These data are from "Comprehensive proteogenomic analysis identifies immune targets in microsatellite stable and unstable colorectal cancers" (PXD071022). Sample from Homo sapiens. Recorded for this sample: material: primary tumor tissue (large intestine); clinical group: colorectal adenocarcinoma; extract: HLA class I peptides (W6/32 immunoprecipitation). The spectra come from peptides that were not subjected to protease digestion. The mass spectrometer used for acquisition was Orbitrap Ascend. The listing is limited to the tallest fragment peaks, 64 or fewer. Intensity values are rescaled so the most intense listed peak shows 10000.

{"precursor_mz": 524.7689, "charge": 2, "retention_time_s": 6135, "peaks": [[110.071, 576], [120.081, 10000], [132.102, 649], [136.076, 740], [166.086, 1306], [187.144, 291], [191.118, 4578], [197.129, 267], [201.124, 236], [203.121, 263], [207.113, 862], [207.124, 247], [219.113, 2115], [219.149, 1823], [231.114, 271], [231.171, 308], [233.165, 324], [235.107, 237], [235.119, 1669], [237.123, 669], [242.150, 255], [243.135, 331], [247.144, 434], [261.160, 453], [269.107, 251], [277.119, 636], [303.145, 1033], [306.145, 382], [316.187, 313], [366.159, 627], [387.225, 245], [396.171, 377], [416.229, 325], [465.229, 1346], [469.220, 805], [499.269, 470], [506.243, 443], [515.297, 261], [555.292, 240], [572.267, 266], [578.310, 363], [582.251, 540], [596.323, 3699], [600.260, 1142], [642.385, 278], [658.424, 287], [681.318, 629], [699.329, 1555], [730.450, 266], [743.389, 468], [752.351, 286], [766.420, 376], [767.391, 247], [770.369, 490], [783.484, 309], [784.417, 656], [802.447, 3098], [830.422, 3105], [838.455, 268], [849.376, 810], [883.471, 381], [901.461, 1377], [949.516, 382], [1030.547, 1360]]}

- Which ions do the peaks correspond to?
  132.102 y1, 231.171 y2, 499.269 y4, 596.323 y5, 743.389 y6, 830.422 y7, 901.461 y8, 219.113 b2, 306.145 b3, 191.118 a2, 203.121 internal-MV-CO, 207.113 internal-SF-CO, 207.124 internal-PH-CO, 231.114 internal-MV, 235.107 internal-SF, 235.119 internal-PH, 269.107 internal-HM, 366.159 internal-PHM, 465.229 internal-PHMV, 469.220 internal-SFPH, 110.071 Imm-H, 120.081 Imm-F

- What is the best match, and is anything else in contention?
  FASFPHMVL
Confidence: confident
Probably co-isolated: VFSTVVIHF (2+, m/z 524.80): 166.086 y1, 247.144 b2, 303.145 y2, 416.229 y3, 515.297 y4, 802.447 y7, 949.516 y8